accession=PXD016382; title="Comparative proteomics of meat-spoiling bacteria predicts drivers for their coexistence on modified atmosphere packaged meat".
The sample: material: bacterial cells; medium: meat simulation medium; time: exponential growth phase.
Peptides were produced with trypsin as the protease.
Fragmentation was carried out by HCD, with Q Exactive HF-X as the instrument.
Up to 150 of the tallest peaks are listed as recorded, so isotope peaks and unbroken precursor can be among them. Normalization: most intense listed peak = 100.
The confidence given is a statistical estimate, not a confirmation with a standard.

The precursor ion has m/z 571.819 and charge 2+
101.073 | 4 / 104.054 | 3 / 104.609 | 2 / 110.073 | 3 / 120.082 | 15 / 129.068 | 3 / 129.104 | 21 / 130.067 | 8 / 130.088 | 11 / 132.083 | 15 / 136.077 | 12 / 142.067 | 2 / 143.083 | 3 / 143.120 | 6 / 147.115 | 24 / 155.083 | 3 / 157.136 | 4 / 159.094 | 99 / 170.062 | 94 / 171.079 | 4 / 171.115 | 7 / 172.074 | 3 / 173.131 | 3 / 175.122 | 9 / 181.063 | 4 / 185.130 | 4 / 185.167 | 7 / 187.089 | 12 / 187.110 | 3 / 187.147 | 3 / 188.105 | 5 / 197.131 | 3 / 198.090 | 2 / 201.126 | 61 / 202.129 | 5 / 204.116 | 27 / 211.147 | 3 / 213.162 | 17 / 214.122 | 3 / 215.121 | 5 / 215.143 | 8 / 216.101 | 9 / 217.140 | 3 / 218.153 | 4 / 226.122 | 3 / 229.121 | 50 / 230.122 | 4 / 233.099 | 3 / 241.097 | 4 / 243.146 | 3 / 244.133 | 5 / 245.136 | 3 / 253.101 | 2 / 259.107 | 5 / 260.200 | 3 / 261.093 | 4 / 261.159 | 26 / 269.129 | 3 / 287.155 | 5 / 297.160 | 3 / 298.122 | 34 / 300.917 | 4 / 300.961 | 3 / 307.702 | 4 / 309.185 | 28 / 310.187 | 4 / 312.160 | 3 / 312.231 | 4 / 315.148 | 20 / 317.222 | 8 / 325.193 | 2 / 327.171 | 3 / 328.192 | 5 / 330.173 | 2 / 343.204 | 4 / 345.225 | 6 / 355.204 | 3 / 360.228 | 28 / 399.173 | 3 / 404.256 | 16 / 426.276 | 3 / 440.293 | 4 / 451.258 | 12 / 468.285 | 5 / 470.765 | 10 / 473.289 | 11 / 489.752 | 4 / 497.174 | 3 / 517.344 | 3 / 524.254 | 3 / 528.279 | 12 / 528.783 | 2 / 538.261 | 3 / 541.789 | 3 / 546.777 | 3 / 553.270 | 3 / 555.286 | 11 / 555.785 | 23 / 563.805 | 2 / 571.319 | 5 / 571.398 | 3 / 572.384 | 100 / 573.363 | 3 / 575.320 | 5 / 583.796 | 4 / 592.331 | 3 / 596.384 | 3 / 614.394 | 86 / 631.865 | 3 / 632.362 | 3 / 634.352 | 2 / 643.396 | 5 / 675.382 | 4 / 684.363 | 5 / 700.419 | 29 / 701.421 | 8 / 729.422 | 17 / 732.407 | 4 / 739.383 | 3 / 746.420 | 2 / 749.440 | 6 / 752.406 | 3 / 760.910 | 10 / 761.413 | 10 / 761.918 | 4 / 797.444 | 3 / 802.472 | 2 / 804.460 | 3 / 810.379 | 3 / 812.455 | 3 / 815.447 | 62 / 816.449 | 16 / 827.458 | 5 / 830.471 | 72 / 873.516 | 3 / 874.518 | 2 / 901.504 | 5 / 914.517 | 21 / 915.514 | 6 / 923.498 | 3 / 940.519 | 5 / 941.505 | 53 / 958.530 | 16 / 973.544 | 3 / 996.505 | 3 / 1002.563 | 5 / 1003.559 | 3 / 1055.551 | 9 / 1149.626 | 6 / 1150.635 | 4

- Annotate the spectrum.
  {"175.12": "y1", "345.23": "y3", "473.29": "y4", "643.40": "y6", "700.42": "y7", "815.45": "y8", "914.52": "y9", "229.12": "b2", "328.19": "b3", "797.44": "y8-H2O", "553.27": "b6-H2O", "201.13": "a2", "101.07": "Q immonium", "202.13": "a2 M+1", "230.12": "b2 M+1", "701.42": "y7 M+1", "816.45": "y8 M+1", "915.51": "y9 M+1"}

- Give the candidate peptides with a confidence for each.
    DLVDGAVQGLR [99%]
Probable second peptide in the scan: WQTDPLSGIK/2 at m/z 572.81, with y1 147.12, y2 260.20, b2 315.15, y3 317.22, y4 404.26, y5 517.34, y6 614.39, y7 729.42, y8 830.47, y9 958.53